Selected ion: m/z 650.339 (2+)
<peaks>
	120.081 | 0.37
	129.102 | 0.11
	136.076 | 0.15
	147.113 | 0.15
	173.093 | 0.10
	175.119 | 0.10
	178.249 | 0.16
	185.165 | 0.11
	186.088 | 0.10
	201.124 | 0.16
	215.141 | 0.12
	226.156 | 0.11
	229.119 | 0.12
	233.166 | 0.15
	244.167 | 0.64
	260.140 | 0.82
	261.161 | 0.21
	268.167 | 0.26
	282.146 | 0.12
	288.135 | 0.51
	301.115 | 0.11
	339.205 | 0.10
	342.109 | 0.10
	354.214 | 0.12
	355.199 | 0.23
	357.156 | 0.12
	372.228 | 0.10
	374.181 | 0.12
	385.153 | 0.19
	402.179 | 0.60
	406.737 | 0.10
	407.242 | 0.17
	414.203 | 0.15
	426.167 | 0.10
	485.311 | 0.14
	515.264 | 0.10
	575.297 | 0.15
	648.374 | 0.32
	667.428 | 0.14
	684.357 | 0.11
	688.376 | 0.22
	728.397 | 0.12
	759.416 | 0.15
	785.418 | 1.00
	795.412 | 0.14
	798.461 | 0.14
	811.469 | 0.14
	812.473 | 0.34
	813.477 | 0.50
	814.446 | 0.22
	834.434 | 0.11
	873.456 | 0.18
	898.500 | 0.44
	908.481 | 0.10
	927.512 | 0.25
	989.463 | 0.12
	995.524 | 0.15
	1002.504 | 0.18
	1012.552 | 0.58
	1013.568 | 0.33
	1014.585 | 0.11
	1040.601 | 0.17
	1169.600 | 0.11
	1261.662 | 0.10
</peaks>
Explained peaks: y1 = 147.113 | y2 = 244.167 | y3 = 372.228 | y4 = 485.311 | y6 = 728.397 | y7 = 785.418 | y8 = 898.500 | y9 = 1012.552 | b2 = 288.135 | b3 = 402.179 | b4 = 515.264 | y1-H2O = 129.102 | y2-H2O = 226.156 | y3-H2O = 354.214 | y3-NH3 = 355.199 | y9-NH3 = 995.524 | b3-NH3 = 385.153 | a2 = 260.140 | a3 = 374.181 | int(GQ) = 186.088 | int(DI-CO) = 201.124 | int(DI) = 229.119 | int(GQD) = 301.115 | int(IQP) = 339.205 | int(IGQD) = 414.203 | immonium F = 120.081
Possible peptides:
#1 [+26.0157]-NFNIGQDIQPK | 85%
Modifications: an acetaldehyde adduct on the N-terminus | Theoretical neutral mass: 1298.6619 Da | Cleavages seen: 8 of 10 | Protein: Large ribosomal subunit protein eL8 (rpl-7A, Q966C6) | Precursor neutral mass: 1298.663 Da | Order not shown by the fragments: N1-F2, Q6-D7

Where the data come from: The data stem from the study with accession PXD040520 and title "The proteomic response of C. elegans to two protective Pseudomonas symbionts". The sample was taken from Caenorhabditis elegans. Sample details: material: whole body; genotype: wild type; treatment: Escherichia coli OP50 (control); time: 12 h post L4 (young adult); medium: peptone-free medium plates. Cleavage enzyme: trypsin. The instrument was Orbitrap Fusion Lumos, and the fragmentation method was HCD.